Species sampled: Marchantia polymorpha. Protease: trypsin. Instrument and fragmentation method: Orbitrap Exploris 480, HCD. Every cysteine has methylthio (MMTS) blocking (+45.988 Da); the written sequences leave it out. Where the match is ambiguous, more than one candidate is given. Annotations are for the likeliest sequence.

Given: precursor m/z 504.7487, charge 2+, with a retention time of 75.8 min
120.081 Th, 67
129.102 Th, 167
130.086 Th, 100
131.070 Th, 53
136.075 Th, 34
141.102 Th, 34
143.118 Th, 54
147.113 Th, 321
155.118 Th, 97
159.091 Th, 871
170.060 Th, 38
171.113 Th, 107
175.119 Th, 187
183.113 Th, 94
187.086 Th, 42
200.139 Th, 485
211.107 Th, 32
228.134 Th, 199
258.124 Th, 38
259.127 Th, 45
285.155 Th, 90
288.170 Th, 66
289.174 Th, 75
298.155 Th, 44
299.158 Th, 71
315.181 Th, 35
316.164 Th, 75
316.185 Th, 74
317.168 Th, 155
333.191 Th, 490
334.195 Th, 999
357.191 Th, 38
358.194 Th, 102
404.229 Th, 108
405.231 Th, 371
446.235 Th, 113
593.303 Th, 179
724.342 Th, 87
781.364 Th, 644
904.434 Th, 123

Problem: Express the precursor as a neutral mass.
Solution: Mass (neutral) 1007.483 Da, computed as (m/z − 1.00728) × 2.

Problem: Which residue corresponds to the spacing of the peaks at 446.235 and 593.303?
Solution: The peaks are 147.068 apart, matching phenylalanine (F) with residue mass 147.068.

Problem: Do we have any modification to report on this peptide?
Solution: Negative.

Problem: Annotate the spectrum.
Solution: 175.12 = y1+ +R, 446.24 = y4+ +GVD, 593.30 = y5+ +F, 724.34 = y6+ +M, 781.36 = y7+ +G, 228.13 = b2+ +NL, 285.16 = b3+ +G, 211.11 = b2-NH3+, 200.14 = a2+, 120.08 = immonium F

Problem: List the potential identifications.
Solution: NLGMFGVDR, confident

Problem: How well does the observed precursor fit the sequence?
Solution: A theoretical m/z of 504.7502 puts the error at -3.0 ppm.

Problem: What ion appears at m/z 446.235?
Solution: The signal at m/z 446.235 is annotated y4+: the last 4 residues (GVDR), charge 1+.